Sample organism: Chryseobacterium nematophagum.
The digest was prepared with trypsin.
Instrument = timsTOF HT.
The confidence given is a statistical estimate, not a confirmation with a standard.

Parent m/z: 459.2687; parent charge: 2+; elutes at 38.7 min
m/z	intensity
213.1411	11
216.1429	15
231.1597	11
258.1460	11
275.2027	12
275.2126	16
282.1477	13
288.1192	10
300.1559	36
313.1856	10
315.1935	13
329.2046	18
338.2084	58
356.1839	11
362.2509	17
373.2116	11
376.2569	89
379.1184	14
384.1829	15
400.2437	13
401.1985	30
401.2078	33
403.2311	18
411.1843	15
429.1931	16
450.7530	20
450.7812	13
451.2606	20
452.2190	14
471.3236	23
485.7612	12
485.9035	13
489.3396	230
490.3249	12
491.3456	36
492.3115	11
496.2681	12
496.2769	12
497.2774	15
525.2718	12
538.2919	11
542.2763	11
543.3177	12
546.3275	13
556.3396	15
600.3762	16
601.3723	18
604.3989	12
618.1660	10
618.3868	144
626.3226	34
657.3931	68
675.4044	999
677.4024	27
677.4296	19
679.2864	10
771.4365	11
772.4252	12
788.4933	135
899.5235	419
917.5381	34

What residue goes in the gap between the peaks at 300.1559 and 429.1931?
The peaks are 129.0372 apart, matching glutamate (E) with residue mass 129.0426.

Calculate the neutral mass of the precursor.
Applying (m/z − 1.00728) × 2 yields 916.523 Da.

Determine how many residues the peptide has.
Peptide length = 8 residues.

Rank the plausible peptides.
EIGEITKK
ID confidence: 0.99

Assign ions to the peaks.
275.2126  y2
282.1477  b3-H2O
300.1559  b3
329.2046  y6-H2O²⁺
338.2084  y6²⁺
376.2569  y3
401.2078  a4
411.1843  b4-H2O
429.1931  b4
450.7530  precursor-NH3²⁺
471.3236  y4-H2O
489.3396  y4
542.2763  b5
600.3762  y5-H2O
618.3868  y5
657.3931  y6-H2O
675.4044  y6
771.4365  b7
788.4933  y7
917.5381  precursor

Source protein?
T9SS C-terminal target domain-containing protein (D1632_11050, A0A3M7LD22), residues 964 to 971; it is shared, with other genes numbering 1.

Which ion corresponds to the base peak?
The peak at m/z 675.4044 belongs to y6, i.e. the last 6 residues (GEITKK), charge 1+.